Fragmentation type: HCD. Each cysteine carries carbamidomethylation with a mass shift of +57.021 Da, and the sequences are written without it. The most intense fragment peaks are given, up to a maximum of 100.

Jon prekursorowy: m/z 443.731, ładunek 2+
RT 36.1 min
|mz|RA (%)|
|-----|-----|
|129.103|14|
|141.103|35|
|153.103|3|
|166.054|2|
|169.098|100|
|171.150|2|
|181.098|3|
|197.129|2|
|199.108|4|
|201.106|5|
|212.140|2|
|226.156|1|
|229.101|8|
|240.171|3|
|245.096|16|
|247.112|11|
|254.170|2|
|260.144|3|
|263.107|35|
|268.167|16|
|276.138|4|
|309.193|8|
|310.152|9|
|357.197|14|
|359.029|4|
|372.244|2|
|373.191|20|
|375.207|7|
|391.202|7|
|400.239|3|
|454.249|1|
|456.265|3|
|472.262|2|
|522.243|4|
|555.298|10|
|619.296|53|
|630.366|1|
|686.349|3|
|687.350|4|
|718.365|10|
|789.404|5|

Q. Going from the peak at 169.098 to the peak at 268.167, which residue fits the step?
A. The distance between the peaks is 99.069, which fits the residue mass of valine (V), 99.068.

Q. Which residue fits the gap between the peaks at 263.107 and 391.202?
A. The spacing of 128.095 matches lysine (K), whose residue mass is 128.095.

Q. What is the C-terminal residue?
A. It is methionine (M).

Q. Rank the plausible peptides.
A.
- PAVPMKPM[+15.9949] [85%]
- PAVPM[+15.9949]KPM [15%]
The doubt is over which residue is modified.

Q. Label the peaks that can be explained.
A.
  141.10 a2
  166.05 y1
  169.10 b2
  197.13 VP internal
  199.11 y2-CH4SO
  201.11 PM-CO internal
  226.16 KP internal
  229.10 PM internal
  240.17 a3
  245.10 y2-H2O
  260.14 MK internal
  263.11 y2
  268.17 b3
  310.15 y5++
  357.20 PMK internal
  373.19 y3-H2O
  391.20 y3
  454.25 PMKP internal
  456.27 VPMK internal
  522.24 y4
  555.30 y5-CH4SO
  619.30 y5
  718.37 y6
  789.40 y7

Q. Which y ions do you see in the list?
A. y1, y2, y3, y4, y5, y6 and y7.

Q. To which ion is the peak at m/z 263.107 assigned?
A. m/z 263.107 is identified as y2, representing the last 2 residues (PM), charge 1+.

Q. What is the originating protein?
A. Neuronal-specific septin-3 (SEPTIN3, Q9UH03), residues 25 to 32.

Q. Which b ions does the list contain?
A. b2 and b3.